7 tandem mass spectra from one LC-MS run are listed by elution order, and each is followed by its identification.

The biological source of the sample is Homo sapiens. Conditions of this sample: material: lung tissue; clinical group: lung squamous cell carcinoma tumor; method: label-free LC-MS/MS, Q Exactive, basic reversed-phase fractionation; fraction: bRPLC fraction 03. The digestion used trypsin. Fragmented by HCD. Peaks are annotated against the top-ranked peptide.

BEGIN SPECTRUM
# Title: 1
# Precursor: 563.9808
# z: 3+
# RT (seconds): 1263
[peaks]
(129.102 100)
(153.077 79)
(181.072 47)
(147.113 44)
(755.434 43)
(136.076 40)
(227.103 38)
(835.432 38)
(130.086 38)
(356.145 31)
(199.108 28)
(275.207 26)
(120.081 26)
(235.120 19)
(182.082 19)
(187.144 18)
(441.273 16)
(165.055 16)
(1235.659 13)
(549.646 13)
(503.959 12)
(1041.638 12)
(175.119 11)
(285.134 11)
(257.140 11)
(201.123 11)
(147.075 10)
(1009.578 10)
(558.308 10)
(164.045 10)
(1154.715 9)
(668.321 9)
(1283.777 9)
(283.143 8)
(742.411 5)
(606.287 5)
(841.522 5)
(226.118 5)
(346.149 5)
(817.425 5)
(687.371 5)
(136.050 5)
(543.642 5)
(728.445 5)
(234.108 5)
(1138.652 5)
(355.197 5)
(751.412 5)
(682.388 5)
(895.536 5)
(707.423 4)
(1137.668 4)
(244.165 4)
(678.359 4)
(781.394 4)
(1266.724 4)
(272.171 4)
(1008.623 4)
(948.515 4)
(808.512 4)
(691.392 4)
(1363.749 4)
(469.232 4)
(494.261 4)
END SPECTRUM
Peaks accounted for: y(1)-H2O+ = 129.102, y(1)-NH3+ = 130.086, y(1)+ = 147.113, a(1)+ = 153.077, b(1)+ = 181.072, y(2)+ = 275.207, int PEK = 355.197, int PEE = 356.145, int PEEL = 469.232, y(13)+++ = 503.959, precursor-NH3+++ = 558.308, y(6)+ = 728.445, y(13)++ = 755.434, y(7)+ = 841.522, y(9)+ = 1041.638, y(10)+ = 1154.715, y(11)-NH3+ = 1266.724, y(11)+ = 1283.777
Putative peptide: [Carbamyl]-HPEELSLLRAPEKK
Chance of being right: 0.99
Alternative assignments: nothing close
Explained intensity: 50%

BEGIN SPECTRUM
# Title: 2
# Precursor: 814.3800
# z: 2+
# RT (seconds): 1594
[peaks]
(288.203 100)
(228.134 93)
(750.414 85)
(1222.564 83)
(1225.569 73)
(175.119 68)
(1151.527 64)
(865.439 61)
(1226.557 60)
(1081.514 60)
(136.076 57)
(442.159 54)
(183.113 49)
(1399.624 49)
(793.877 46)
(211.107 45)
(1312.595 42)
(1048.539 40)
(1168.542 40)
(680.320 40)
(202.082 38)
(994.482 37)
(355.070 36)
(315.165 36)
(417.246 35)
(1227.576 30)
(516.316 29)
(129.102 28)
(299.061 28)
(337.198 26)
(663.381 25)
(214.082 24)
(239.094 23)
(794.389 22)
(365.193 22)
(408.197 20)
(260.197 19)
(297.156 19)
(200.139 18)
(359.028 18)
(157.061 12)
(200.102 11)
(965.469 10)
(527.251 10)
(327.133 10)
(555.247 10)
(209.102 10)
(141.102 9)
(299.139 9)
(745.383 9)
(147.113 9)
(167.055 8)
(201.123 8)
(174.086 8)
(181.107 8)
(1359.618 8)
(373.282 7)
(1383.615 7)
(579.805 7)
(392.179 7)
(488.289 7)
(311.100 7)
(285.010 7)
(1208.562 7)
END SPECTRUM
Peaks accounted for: int NS-CO = 174.086, y(1)+ = 175.119, a(2)+ = 200.139, int NS = 202.082, b(2)-NH3+ = 211.107, b(2)+ = 228.134, y(2)+ = 288.203, b(3)-H2O+ = 297.156, b(3)+ = 315.165, y(3)+ = 417.246, y(4)+ = 516.316, y(5)+ = 663.381, y(6)+ = 750.414, y(7)+ = 865.439, y(8)+ = 994.482, y(9)+ = 1081.514, y(10)-NH3+ = 1151.527, y(10)+ = 1168.542, y(11)+ = 1225.569, y(12)+ = 1312.595, y(13)+ = 1399.624
Putative peptide: LNSSGSSEDSFVEIR isolated at M+1
Chance of being right: 0.90
Alternative assignments: nothing close
Explained intensity: 53%

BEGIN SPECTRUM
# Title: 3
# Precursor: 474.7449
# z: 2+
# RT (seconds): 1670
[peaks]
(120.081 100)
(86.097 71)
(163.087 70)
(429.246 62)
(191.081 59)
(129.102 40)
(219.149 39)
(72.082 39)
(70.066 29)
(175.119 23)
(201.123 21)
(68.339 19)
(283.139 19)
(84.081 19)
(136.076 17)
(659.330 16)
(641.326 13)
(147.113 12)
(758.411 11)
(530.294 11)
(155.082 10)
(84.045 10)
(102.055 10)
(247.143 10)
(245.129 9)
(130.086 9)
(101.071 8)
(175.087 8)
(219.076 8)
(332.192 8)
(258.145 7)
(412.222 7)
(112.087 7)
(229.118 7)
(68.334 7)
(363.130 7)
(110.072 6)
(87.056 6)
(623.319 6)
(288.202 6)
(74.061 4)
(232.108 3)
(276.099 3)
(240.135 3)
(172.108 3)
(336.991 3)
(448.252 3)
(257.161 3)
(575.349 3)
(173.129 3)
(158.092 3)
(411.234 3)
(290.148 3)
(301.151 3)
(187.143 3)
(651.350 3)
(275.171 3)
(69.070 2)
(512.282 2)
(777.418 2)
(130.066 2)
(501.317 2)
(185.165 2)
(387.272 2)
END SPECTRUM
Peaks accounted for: immonium P = 70.066, immonium V = 72.082, immonium T = 74.061, immonium E-H2O = 84.045, immonium K-NH3 = 84.081, immonium Q = 101.071, immonium E = 102.055, immonium F = 120.081, y(1)-H2O+ = 129.102, y(1)-NH3+ = 130.086, y(1)+ = 147.113, int PG = 155.082, a(1)+ = 163.087, b(1)+ = 191.081, int VE-CO = 201.123, int VE = 229.118, y(2)-H2O+ = 257.161, y(2)-NH3+ = 258.145, y(2)+ = 275.171, int PGQ = 283.139, b(2)+ = 290.148, y(3)+ = 332.192, y(4)-H2O+ = 411.234, y(4)-NH3+ = 412.222, y(4)+ = 429.246, y(5)-H2O+ = 512.282, y(5)+ = 530.294, y(6)-H2O+ = 641.326, y(6)+ = 659.330, y(7)+ = 758.411
Putative peptide: [Carbamyl]-FVETPGQK
Chance of being right: 0.99
Alternative assignments: nothing close
Explained intensity: 67%

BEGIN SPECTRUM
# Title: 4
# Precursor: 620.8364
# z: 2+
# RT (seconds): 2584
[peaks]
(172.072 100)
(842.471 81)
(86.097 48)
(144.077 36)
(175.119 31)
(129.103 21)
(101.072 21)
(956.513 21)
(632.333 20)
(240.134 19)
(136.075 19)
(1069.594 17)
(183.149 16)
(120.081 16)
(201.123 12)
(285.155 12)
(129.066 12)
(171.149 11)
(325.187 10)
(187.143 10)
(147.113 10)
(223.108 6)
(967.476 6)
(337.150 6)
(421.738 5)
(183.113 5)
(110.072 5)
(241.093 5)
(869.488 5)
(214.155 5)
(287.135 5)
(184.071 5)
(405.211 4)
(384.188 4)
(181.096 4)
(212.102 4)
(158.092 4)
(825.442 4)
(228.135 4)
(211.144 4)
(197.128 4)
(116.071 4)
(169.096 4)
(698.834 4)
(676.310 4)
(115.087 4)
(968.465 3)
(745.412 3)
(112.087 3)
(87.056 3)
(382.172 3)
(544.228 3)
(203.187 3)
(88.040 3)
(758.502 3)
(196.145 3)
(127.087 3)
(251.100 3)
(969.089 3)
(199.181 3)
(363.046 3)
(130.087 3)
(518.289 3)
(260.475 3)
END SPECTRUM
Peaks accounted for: immonium L/I = 86.097, immonium N = 87.056, immonium Q = 101.072, immonium R-NH3 = 112.087, a(1)+ = 144.077, y(1)-NH3+ = 158.092, b(1)+ = 172.072, y(1)+ = 175.119, int PI-CO = 183.149, int PI = 211.144, int NP = 212.102, int LN = 228.135, b(2)+ = 285.155, y(2)-NH3+ = 287.135, int LNP = 325.187, b(3)-NH3+ = 382.172, y(3)+ = 405.211, y(7)++ = 421.738, y(4)+ = 518.289, y(5)+ = 632.333, y(6)+ = 745.412, y(7)-NH3+ = 825.442, y(7)+ = 842.471, y(8)+ = 956.513, y(9)+ = 1069.594
Putative peptide: [Carbamyl]-QLNPINLTER
Chance of being right: 0.99
Alternative assignments: nothing close
Explained intensity: 65%

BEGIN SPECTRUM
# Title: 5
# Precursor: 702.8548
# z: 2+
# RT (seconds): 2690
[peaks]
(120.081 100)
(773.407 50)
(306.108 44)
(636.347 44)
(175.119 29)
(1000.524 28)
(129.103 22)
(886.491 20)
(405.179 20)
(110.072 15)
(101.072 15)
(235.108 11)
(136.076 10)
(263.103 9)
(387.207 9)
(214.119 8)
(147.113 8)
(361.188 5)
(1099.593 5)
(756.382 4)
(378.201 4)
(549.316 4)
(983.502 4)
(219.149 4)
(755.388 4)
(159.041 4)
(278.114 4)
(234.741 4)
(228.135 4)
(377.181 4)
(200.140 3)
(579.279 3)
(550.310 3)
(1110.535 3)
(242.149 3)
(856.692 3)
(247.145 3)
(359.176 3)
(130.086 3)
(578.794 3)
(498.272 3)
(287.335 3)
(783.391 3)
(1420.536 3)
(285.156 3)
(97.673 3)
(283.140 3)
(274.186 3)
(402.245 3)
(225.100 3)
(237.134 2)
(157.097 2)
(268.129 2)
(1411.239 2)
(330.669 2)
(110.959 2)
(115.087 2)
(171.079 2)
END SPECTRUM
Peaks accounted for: immonium Q = 101.072, immonium H = 110.072, immonium F = 120.081, b(1)+ = 159.041, y(1)+ = 175.119, int NL-CO = 200.140, int VN = 214.119, int FV-CO = 219.149, int HS = 225.100, int NL = 228.135, int SF = 235.108, int FV = 247.145, y(2)+ = 274.186, a(2)+ = 278.114, b(2)+ = 306.108, int FVN = 361.188, a(3)+ = 377.181, y(6)-H2O++ = 378.201, y(6)++ = 387.207, y(3)+ = 402.245, b(3)+ = 405.179, y(4)+ = 549.316, y(9)++ = 550.310, y(5)+ = 636.347, y(6)-H2O+ = 755.388, y(6)-NH3+ = 756.382, y(6)+ = 773.407, y(7)+ = 886.491, y(8)-NH3+ = 983.502, y(8)+ = 1000.524, y(9)+ = 1099.593
Putative peptide: [Carbamyl]-DFVNLHSFQVR
Chance of being right: 0.99
Alternative assignments: nothing close
Explained intensity: 80%

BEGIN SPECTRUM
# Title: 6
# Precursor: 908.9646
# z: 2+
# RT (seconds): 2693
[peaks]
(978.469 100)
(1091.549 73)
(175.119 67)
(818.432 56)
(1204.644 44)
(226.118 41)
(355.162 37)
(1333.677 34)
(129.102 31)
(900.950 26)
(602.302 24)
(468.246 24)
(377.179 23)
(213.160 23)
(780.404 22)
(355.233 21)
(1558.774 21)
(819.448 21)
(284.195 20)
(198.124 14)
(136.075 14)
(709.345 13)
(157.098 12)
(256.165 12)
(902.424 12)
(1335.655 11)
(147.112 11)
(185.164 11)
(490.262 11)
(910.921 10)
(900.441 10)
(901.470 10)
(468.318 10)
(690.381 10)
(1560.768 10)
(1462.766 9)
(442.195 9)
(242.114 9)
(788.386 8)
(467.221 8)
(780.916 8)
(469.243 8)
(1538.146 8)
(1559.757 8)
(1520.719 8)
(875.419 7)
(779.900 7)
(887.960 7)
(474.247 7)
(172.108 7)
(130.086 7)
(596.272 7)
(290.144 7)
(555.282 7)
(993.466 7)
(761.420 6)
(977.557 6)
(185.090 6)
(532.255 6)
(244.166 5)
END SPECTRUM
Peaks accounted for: int SP-CO = 157.098, b(1)+ = 172.108, y(1)+ = 175.119, int SP = 185.090, int PQ-CO = 198.124, int PQ = 226.118, b(2)-NH3+ = 242.114, y(2)+ = 290.144, int PQE = 355.162, y(3)+ = 377.179, int SPQE = 442.195, b(4)-NH3+ = 467.221, int PQEL = 468.246, y(4)+ = 490.262, b(10)-H2O++ = 555.282, b(5)-NH3+ = 596.272, y(6)+ = 690.381, b(6)-NH3+ = 709.345, y(7)+ = 761.420, y(14)++ = 779.900, y(8)+ = 818.432, precursor-NH3++ = 900.441, y(9)+ = 978.469, y(10)+ = 1091.549, y(11)+ = 1204.644, y(12)+ = 1333.677, y(14)+ = 1558.774
Putative peptide: [Carbamyl]-KSPQELLC[Carbamidomethyl]GASLISDR
Chance of being right: 0.99
Alternative assignments: nothing close
Explained intensity: 62%

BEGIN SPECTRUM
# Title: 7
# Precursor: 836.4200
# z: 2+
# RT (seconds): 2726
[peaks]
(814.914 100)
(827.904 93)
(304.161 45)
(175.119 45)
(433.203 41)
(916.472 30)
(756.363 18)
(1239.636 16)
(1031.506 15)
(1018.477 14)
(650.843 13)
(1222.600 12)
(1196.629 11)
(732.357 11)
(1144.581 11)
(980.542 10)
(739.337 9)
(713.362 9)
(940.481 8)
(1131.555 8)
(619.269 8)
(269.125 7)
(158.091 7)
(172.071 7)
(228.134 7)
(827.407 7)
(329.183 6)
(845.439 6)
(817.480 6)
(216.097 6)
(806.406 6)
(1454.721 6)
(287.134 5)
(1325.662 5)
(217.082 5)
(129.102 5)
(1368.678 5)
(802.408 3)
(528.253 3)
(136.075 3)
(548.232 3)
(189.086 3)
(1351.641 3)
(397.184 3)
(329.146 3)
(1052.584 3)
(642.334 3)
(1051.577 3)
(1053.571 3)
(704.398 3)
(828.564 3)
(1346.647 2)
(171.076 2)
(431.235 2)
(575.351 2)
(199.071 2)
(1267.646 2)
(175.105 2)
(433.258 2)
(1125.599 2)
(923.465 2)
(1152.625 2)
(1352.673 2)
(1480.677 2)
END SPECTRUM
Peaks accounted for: y(1)-NH3+ = 158.091, b(2)+ = 172.071, y(1)+ = 175.119, y(2)-NH3+ = 287.134, y(2)+ = 304.161, y(3)+ = 433.203, b(5)+ = 528.253, y(4)+ = 548.232, y(5)+ = 619.269, y(11)-NH3++ = 642.334, y(11)++ = 650.843, y(6)+ = 732.357, b(7)-NH3+ = 739.337, b(7)+ = 756.363, b(8)+ = 827.407, precursor-NH3++ = 827.904, y(7)+ = 845.439, y(8)+ = 916.472, b(9)-NH3+ = 923.465, b(9)+ = 940.481, y(9)+ = 1031.506, b(10)+ = 1053.571, y(10)+ = 1144.581, b(12)-NH3+ = 1222.600, b(12)+ = 1239.636, b(13)-NH3+ = 1351.641, b(13)+ = 1368.678, b(14)-NH3+ = 1480.677
Putative peptide: [Carbamyl]-AGAERLDALLADEER
Chance of being right: 0.99
Alternative assignments: nothing close
Explained intensity: 62%